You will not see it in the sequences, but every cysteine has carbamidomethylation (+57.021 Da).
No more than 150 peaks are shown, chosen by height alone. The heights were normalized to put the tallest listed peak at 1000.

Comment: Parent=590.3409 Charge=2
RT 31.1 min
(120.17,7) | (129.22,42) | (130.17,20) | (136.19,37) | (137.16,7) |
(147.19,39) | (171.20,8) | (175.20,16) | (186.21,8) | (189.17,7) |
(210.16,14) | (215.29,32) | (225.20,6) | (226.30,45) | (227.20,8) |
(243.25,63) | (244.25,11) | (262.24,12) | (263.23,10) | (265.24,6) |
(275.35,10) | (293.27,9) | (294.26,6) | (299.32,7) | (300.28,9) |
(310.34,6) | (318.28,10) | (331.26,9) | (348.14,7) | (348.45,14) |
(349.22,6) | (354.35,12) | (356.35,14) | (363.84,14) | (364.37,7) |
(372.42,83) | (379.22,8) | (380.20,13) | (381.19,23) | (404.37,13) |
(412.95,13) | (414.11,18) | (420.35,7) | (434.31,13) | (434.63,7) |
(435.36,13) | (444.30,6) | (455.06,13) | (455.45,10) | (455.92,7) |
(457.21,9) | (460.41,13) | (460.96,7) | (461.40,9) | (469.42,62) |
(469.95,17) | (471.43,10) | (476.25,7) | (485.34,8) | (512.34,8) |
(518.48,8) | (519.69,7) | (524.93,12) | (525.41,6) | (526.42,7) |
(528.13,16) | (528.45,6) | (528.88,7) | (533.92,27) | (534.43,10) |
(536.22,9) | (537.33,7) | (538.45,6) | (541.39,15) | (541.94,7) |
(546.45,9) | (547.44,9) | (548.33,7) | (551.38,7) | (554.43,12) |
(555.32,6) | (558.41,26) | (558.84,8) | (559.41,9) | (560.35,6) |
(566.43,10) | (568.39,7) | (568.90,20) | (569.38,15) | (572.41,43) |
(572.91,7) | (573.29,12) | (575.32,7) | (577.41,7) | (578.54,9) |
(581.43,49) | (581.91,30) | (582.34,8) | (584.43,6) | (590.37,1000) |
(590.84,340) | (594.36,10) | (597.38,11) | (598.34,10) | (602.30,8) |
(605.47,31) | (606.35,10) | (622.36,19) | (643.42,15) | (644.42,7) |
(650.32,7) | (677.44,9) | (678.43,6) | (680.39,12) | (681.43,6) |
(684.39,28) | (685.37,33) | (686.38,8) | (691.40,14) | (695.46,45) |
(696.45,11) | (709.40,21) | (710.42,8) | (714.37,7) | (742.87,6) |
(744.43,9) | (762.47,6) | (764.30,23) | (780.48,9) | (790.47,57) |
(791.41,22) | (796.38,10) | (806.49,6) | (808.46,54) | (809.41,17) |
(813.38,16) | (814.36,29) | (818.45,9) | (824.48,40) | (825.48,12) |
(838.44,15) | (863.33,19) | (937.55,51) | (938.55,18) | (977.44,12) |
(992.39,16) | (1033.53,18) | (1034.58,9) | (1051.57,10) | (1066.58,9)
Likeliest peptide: LEIEHSVPKK (0.99)
Modified residues: none; Theoretical neutral mass: 1178.6659 Da; Explained intensity: 26%; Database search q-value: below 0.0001; Protein: Insulin-like growth factor 2 mRNA-binding protein 1 (IGF2BP1, Q9NZI8); Organism: Homo sapiens; Neutral mass: 1178.667 Da; Residues whose order the peaks leave open: none
Fragment annotation: y1-H2O at 129.22, y1 at 147.19, a2 at 215.29, b2-H2O at 225.20, b2 at 243.25, y2 at 275.35, b3 at 356.35, y3 at 372.42, y8 2+ at 469.42, y4 at 471.43, b4 at 485.34, y9 2+ at 533.92, y5-NH3 at 541.39, y5 at 558.41, precursor-H2O 2+ at 581.43, b5 at 622.36, y6-H2O at 677.44, b6-H2O at 691.40, y6 at 695.46, y6 13C at 696.45, b6 at 709.40, b6 13C at 710.42, b7-H2O at 790.47, b7-H2O 13C at 791.41, y7-H2O at 806.49, b7 at 808.46, b7 13C at 809.41, y7 at 824.48, y7 13C at 825.48, y8 at 937.55, y8 13C at 938.55, b9 at 1033.53, b9 13C at 1034.58, y9 at 1066.58

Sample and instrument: This one is from Homo sapiens. Proteins were proteolysed with trypsin. Peptides were fragmented with HCD and the spectra were recorded on Orbitrap Fusion Lumos. Fragment tolerance: 0.5 m/z.